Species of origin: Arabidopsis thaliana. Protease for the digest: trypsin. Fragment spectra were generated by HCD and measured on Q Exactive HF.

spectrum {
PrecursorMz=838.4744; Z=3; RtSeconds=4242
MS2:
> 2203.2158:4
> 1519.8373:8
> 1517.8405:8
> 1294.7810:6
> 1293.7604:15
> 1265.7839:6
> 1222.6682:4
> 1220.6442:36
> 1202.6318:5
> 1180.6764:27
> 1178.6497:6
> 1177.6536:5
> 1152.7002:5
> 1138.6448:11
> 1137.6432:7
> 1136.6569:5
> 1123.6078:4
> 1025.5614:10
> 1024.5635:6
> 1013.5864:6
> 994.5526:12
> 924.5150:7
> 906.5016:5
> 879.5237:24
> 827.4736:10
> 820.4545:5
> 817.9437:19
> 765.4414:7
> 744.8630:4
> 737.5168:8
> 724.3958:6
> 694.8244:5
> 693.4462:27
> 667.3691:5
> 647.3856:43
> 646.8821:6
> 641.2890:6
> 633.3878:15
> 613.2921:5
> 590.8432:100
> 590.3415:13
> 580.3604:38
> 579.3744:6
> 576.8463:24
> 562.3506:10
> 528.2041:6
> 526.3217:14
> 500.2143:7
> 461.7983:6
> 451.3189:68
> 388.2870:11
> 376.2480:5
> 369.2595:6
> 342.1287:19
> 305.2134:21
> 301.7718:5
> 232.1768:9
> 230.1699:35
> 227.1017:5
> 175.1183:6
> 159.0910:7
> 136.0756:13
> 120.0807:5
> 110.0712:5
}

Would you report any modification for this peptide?
Yes. On the peptide: a TMTpro tag on the N-terminus, a TMTpro tag on K1 and a TMTpro tag on K13.

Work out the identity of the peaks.
y1 +K[TMTpro] at 451.3189; y2 +E at 580.3604; y3 +L at 693.4462; y4 +W at 879.5237; y5 +D at 994.5526; y7 +PE at 1220.6442; y8(2+) +I at 667.3691; b1 +[TMTpro]-K[TMTpro] at 737.5168; b1(2+) at 369.2595; b3(2+) +GQ at 461.7983; b4(2+) +E at 526.3217; b5 +E at 1180.6764; b5(2+) at 590.8432; b6 +I at 1293.7604; b6(2+) at 647.3856; b9(2+) +PED at 817.9437; y2-H2O at 562.3506; y7-H2O at 1202.6318; int PE at 227.1017; int PED at 342.1287; int PEDW at 528.2041; int PEDWL at 641.2890; imm W at 159.0910; intact tag at 305.2134

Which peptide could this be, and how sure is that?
{"[TMTpro]-K[TMTpro]GQEEIPEDWLEK[TMTpro]": "secure"}

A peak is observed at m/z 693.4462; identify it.
It is y3 at m/z 693.4462: the last 3 residues (LEK), charge 1+.

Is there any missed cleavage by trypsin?
1 missed, following K1.